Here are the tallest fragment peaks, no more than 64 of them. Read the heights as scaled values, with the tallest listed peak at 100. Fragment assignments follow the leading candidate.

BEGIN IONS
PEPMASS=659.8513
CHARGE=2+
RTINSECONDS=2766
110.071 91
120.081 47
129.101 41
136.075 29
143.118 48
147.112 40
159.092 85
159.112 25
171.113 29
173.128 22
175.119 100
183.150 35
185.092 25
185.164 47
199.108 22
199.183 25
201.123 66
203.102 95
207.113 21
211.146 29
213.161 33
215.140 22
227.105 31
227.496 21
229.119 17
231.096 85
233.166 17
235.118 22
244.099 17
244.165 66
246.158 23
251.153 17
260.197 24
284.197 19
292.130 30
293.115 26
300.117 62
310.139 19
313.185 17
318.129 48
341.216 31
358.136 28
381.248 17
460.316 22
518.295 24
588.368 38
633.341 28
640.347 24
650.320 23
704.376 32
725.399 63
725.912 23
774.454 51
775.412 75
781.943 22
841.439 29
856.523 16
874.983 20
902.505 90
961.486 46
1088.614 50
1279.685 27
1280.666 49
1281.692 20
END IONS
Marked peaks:
147.11 → y1
260.20 → y2
460.32 → y4
588.37 → y6
774.45 → y7
902.51 → y9
1088.61 → y11
231.10 → b2
318.13 → b3
129.10 → y1-H2O
300.12 → b3-H2O
203.10 → a2
159.09 → imm. W
Proposed peptide: TESVGAWGASILK 0.99
PTMs: none; Mass error: -3.7 ppm; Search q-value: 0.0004; Measured neutral mass: 1317.688 Da; Residues the ladder does not order: T1-E2, G5-A6, G8-A9, S10-I11

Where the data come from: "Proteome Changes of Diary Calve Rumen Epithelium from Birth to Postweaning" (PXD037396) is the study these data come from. Organism(s): Bos taurus. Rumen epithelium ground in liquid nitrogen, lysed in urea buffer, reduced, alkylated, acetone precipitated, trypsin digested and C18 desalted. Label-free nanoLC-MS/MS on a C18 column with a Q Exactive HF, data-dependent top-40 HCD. Conditions of this sample: strain: Holstein; material: rumen epithelium. Proteins were cut into peptides with trypsin. These are HCD spectra acquired on Q Exactive HF.